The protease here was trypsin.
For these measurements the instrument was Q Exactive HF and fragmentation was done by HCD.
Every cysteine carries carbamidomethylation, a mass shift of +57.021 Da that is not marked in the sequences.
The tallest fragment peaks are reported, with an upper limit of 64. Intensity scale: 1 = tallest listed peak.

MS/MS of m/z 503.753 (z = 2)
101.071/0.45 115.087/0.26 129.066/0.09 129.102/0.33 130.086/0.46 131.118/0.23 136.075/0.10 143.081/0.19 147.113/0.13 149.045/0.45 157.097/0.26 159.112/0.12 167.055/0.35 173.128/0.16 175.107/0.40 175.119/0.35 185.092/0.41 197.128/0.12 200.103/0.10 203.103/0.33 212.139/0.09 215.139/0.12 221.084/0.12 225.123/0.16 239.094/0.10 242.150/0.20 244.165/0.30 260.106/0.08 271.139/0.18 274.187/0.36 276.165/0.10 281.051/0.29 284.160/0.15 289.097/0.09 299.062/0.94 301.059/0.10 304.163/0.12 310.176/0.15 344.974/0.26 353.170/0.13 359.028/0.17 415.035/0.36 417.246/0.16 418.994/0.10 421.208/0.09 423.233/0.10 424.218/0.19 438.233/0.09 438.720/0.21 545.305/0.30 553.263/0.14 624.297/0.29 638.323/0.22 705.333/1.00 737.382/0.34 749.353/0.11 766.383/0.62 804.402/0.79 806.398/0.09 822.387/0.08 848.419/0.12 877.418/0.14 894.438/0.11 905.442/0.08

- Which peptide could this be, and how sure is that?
  TTVCQIER
Confidence in the match: 0.99

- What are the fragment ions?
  [(175.119, "y(1)"), (304.163, "y(2)"), (417.246, "y(3)"), (545.305, "y(4)"), (705.333, "y(5)"), (353.170, "y(5)(2+)"), (804.402, "y(6)"), (905.442, "y(7)"), (203.103, "b(2)"), (185.092, "b(2)-H2O"), (284.160, "b(3)-H2O"), (175.107, "a(2)"), (101.071, "imm(Q)")]

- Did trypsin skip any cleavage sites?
  Zero missed sites.

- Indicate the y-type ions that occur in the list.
  y1, y2, y3, y4, y5, y6 and y7.

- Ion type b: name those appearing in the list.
  b2.

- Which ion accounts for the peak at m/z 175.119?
  m/z 175.119 is labelled y(1), which refers to the last residue (R), charge 1+.